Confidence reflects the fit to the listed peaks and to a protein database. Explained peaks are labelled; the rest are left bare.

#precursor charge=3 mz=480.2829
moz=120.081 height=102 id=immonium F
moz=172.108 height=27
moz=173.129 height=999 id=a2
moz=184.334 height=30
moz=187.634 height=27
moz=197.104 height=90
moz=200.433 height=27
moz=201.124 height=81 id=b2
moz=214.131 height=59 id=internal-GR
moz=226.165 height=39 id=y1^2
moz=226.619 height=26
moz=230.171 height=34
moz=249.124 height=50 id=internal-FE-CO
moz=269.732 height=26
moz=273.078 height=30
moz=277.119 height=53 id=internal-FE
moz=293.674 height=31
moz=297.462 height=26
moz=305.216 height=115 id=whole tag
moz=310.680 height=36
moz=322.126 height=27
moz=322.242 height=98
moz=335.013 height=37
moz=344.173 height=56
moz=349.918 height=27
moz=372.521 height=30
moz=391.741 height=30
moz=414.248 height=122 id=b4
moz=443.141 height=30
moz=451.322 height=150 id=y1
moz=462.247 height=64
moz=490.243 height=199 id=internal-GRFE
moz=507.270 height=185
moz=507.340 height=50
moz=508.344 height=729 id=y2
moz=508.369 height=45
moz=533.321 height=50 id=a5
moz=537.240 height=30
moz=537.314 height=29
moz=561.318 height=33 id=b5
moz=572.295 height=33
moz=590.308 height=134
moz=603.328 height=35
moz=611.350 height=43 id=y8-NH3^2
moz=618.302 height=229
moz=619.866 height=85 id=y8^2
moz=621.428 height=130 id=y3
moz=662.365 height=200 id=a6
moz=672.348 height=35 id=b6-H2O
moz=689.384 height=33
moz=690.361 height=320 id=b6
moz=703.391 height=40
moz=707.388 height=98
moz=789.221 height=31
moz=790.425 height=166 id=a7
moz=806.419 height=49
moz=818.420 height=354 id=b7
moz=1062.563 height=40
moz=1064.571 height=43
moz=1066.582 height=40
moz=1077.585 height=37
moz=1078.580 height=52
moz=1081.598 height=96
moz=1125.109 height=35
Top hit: SLGRFEQLGK[TMTpro] (99%)
Modified residues: a TMTpro tag on K10
Precursor mass error: +0.3 ppm
Matched intensity: 65%
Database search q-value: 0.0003
Protein match: Fibronectin type III and SPRY domain-containing protein 1 (Fsd1, Q7TPM6)
Residues: 377-386
Order not shown by the fragments: S1-L2, G3-R4

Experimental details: The origin of the sample is Mus musculus. The sample: strain: Ts65Dn x B6C3F1 offspring; material: cerebral cortex synaptic fraction; extract: Triton-insoluble synaptic fraction. Enzyme: trypsin. These spectra were measured on Orbitrap Fusion.